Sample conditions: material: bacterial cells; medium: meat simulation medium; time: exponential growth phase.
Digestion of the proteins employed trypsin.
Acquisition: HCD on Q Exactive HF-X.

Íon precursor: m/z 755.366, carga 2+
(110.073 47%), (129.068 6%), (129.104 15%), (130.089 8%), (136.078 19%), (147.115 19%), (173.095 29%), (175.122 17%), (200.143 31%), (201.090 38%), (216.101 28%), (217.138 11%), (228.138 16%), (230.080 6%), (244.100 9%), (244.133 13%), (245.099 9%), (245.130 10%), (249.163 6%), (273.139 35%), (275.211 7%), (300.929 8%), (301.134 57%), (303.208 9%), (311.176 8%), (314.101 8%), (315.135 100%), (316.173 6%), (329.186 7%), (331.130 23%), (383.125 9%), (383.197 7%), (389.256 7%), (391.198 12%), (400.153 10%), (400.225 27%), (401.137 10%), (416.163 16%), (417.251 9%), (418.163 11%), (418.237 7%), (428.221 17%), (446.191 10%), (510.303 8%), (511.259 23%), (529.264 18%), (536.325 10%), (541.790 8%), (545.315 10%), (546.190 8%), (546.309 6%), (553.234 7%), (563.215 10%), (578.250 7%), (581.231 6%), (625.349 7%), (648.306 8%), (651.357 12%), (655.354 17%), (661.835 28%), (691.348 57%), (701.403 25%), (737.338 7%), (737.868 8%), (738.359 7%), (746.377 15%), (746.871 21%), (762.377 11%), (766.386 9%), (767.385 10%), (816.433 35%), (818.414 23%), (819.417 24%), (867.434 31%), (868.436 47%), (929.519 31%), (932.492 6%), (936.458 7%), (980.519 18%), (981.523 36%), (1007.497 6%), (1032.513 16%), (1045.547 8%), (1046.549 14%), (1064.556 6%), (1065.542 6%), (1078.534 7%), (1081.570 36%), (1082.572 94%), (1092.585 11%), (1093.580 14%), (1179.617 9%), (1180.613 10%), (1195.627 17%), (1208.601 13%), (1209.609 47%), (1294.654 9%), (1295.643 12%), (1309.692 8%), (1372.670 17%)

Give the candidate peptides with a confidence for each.
TNDSYLDGVQNGVK [fairly high]

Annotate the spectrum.
m/z 147.115: y_1 +K
m/z 303.208: y_3 +GV
m/z 417.251: y_4 +N
m/z 545.315: y_5 +Q
m/z 701.403: y_7 +GV
m/z 816.433: y_8 +D
m/z 929.519: y_9 +L
m/z 1092.585: y_10 +Y
m/z 1179.617: y_11 +S
m/z 1294.654: y_12 +D
m/z 216.101: b_2 +TN
m/z 331.130: b_3 +D
m/z 418.163: b_4 +S
m/z 581.231: b_5 +Y
m/z 129.104: y_1-H2O
m/z 130.089: y_1-NH3
m/z 400.225: y_4-NH3
m/z 314.101: b_3-NH3
m/z 400.153: b_4-H2O
m/z 401.137: b_4-NH3
m/z 563.215: b_5-H2O
m/z 553.234: a_5
m/z 136.078: imm Y
m/z 1093.580: y_10 13C
m/z 1180.613: y_11 13C

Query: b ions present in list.
b2, b3, b4 and b5.

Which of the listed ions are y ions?
y1, y3, y4, y5, y7, y8, y9, y10, y11 and y12.

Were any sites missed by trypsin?
None present.

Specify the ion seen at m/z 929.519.
At m/z 929.519: y_9, corresponding to the last 9 residues (LDGVQNGVK), charge 1+.